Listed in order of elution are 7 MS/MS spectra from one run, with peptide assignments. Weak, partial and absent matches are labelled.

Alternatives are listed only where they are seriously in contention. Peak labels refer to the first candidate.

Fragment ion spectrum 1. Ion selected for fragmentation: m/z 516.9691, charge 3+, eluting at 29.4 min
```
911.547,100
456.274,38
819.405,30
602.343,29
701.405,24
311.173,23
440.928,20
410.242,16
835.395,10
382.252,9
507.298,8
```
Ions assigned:
* 602.343 = y5
* 701.405 = y6 +V
* 911.547 = y8 +PI
* 456.274 = y8^2+
* 440.928 = y12^3+
* 311.173 = internal-PVN
* 410.242 = internal-VPVN
Possible sequences: {"EVPVNVPIVGK(+57.02)NAR": "long shot"}

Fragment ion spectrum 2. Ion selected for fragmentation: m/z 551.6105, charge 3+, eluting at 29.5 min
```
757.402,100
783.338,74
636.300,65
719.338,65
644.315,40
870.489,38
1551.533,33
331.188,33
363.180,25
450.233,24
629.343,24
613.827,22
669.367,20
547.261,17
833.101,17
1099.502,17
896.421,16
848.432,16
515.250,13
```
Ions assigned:
* 450.233 = y3 +TW(+15.99)K
* 636.300 = y5 +AD
* 783.338 = y6 +M(+15.99)
* 896.421 = y7 +L
* 363.180 = b4
* 644.315 = b7 +PPS
* 757.402 = b8 +L
* 870.489 = b9 +L
* 547.261 = y4-H2O
* 719.338 = y6-CH4SO
* 629.343 = internal-PHPPSL
Possible sequences: {"GAPHPPSLLM(+15.99)ADTW(+15.99)K": "toss-up"}

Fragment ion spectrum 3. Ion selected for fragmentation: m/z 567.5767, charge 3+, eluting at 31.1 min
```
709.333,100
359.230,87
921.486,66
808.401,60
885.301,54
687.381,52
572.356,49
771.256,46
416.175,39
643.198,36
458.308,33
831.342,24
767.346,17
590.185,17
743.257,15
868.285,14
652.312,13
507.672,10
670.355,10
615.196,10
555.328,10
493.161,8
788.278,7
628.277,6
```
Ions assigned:
* 458.308 = y4
* 572.356 = y5 +N
* 687.381 = y6 +D
* 643.198 = b5
* 771.256 = b6 +Q
* 885.301 = b7 +N
* 555.328 = y5-NH3
* 670.355 = y6-NH3
* 743.257 = a6
Possible sequences: {"DYNPEQNEDNVLAR with an aluminium ion in place of three protons (+23.958 Da); the site is not settled": "toss-up"}

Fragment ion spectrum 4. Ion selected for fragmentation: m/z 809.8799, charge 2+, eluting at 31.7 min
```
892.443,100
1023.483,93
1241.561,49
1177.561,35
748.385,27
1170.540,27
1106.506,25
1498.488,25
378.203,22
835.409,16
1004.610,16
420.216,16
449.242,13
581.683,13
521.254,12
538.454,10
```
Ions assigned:
* 420.216 = y4
* 521.254 = y5 +T
* 748.385 = y8 +GGL
* 835.409 = y9 +S
* 892.443 = y10 +G
* 1023.483 = y11 +M
* 1170.540 = y12 +M(+15.99)
* 1241.561 = y13 +A
* 378.203 = b3 +TYI
* 449.242 = b4 +A
* 1177.561 = y13-CH4SO
Possible sequences: {"TYIAM(+15.99)MGSGGLTDASK": "very likely"}
Elemental formula: C67H111N17O25S2; Monoisotopic mass: 1617.7378 Da; Precursor mass error: +4.6 ppm; Explained intensity: 82%; Bonds covered: 8 of 15

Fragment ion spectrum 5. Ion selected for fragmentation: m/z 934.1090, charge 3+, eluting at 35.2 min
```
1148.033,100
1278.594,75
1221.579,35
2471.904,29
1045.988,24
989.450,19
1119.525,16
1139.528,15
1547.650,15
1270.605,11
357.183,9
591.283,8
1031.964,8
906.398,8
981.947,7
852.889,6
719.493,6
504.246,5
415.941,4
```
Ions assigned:
* 591.283 = y5
* 906.398 = y8 +SNN
* 989.450 = y17^2+
* 1045.988 = y18^2+ +I
* 1119.525 = y19^2+ +F
* 1148.033 = y20^2+ +G
* 1221.579 = y21^2+ +F
* 1278.594 = y22^2+ +N
* 357.183 = b3 +LEN
* 504.246 = b4 +F
* 1139.528 = y20-NH3^2+
Possible sequences: {"LENFGFIQFRPGGEYHSNNPEMSK selected as M+2": "very likely"}
Elemental formula: C125H180N34O38S; Monoisotopic mass: 2797.2918 Da; Explained intensity: 78%; Bonds covered: 8 of 23

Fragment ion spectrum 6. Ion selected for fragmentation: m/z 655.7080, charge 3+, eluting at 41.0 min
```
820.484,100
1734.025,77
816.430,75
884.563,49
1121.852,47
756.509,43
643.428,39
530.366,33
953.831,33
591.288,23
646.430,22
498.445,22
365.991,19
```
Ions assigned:
* 643.428 = y5
* 756.509 = y6 +I
* 884.563 = y7 +Q
* 820.484 = y14^2+
Possible sequences: {"VPEPTVDETIQILK(+57.02)GLR": "long shot"}

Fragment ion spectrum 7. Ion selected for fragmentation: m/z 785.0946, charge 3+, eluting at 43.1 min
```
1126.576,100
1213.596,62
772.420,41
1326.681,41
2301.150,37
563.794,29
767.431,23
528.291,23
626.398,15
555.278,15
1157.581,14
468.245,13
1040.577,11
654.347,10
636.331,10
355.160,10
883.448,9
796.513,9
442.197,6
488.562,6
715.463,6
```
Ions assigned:
* 528.291 = y4
* 772.420 = y6 +PF
* 1126.576 = y9 +PQE
* 563.794 = y9^2+
* 1213.596 = y10 +S
* 1326.681 = y11 +L
* 883.448 = y7-H2O
* 555.278 = y9-NH3^2+
* 355.160 = internal-PQE
* 442.197 = internal-SPQE
* 468.245 = internal-PQIE
* 654.347 = internal-PQIESV
Possible sequences: {"IFPQIESVLLSPQEPFPHFK": "very likely"}
Elemental formula: C114H169N25O29; Monoisotopic mass: 2352.2518 Da; Precursor mass error: +4.3 ppm; Explained intensity: 73%; Bonds covered: 5 of 19

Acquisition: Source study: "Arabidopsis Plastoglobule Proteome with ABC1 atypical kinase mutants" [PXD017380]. In terms of species, the sample is from Arabidopsis thaliana. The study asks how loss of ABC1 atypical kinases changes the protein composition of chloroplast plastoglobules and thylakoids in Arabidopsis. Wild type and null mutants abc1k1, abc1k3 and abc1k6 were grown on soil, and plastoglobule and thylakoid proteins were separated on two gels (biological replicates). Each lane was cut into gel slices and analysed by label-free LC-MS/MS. The protease here was trypsin. Measurements were performed with Q Exactive as the instrument.